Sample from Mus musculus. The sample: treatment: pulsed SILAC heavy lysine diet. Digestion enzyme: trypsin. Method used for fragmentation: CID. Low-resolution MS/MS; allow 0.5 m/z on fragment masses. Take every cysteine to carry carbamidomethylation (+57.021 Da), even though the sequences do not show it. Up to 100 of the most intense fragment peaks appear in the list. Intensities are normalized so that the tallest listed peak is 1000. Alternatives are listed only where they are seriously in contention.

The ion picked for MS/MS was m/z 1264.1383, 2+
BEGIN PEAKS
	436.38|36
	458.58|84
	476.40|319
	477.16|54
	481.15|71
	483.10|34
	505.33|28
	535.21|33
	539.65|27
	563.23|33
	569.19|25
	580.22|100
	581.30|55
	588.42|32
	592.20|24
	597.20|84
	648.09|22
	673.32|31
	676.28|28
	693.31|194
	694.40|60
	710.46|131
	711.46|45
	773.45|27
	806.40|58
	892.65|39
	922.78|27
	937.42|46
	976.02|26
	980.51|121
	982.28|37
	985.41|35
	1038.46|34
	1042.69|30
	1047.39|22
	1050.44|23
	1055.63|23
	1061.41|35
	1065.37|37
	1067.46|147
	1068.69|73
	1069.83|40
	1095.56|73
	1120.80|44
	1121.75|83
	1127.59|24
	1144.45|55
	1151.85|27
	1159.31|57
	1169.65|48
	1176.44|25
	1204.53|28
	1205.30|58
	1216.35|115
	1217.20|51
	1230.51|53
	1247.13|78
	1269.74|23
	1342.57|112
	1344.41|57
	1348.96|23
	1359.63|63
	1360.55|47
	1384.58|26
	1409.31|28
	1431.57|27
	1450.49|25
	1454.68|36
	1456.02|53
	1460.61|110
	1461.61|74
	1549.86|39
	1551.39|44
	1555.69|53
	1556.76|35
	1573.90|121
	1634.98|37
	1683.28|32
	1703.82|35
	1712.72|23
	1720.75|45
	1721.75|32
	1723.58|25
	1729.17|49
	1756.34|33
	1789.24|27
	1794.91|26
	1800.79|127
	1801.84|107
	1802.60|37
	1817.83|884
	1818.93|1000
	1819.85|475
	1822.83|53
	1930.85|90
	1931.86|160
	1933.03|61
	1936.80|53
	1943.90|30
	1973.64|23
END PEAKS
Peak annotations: 476.40 y4+ | 806.40 y7+ | 980.51 y9+ | 1230.51 y11+ | 1359.63 y12+ | 1460.61 y13+ | 1573.90 y14+ | 1720.75 y15+ | 1817.83 y16+ | 1930.85 y17+ | 597.20 b6+ | 710.46 b7+ | 1067.46 b10+ | 1384.58 b13+ | 1634.98 b15+ | 1936.80 b18+ | 1342.57 y12-NH3+ | 1555.69 y14-H2O+ | 1800.79 y16-NH3+ | 481.15 b5-NH3+ | 580.22 b6-NH3+ | 693.31 b7-NH3+ | 937.42 b9-NH3+ | 1050.44 b10-NH3+ | 1269.74 a12+ | 694.40 b7-NH3+ 13C | 711.46 b7+ 13C | 1360.55 y12+ 13C | 1461.61 y13+ 13C | 1801.84 y16-NH3+ 13C | 1818.93 y16+ 13C
Peptide: GNVQVVIPFLTESYSSSQDPPEK[Label:13C(6)] - 99%
Elemental formula: C106[13C]6H173N27O39
Error: +1.4 ppm
Share of listed intensity explained: 57%
Cleavages seen: 13 of 22
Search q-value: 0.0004
From protein: Ubiquitin-like modifier-activating enzyme 1 (Uba1, Q02053)
Protein positions: 605-627
Neutral mass: 2526.262 Da
Stretches of unproven order: G1-V6, S17-Q18, P20-K23